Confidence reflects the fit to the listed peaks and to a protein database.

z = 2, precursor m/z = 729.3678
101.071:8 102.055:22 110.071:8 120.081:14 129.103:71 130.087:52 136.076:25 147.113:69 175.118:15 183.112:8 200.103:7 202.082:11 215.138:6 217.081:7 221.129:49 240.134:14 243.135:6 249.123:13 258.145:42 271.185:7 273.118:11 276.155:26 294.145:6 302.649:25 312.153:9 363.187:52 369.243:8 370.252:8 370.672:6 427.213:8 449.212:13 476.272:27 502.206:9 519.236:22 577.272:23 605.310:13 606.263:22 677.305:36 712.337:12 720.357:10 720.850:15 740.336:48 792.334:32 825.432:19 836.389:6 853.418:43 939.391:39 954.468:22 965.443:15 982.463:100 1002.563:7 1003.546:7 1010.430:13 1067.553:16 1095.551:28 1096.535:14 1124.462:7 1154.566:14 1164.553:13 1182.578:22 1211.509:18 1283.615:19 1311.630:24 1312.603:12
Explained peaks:
y1 147.11
y2 276.16
y3 363.19
y4 476.27
y5 605.31
b3 449.21
b4 577.27
b5 740.34
b5^2+ 370.67
b6 853.42
b6^2+ 427.21
b7 982.46
b8 1095.55
b9 1182.58
b10 1311.63
y1-H2O 129.10
y1-NH3 130.09
y2-H2O 258.15
y10-H2O 1283.62
b6-NH3 836.39
b7-NH3 965.44
a5 712.34
a7 954.47
a8 1067.55
precursor-H2O^2+ 720.36
precursor-NH3^2+ 720.85
int. IE-CO 215.14
int. SE 217.08
int. IE 243.14
Q immonium 101.07
E immonium 102.06
Y immonium 136.08
Top candidate: RYEQYIELSEK
P(correct): 99%
Alternatives: none close
PTMs: none
Chemical formula: C65H100N16O22
Error: +0.8 ppm
Protein: Transmembrane protein 120b (EmuJ_000844300, A0A068Y8I7)
Organism: Echinococcus multilocularis
Stretches of unproven order: R1-E3
Probable co-eluting peptide: TFSNAFDASPSC(+57.02)R (2+, m/z 730.32): y1 175.12, b2 249.12, y4 519.24, y5 606.26, y6 677.31, y7 792.33, y9 1010.43, y11 1211.51

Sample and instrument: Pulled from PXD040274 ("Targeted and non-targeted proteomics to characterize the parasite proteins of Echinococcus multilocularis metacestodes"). Sample species: Echinococcus multilocularis. Sample conditions: material: metacestode vesicle tissue; method: nanoLC C18, Q Exactive, data-dependent label-free. Protease used: trypsin. Fragmentation type: HCD.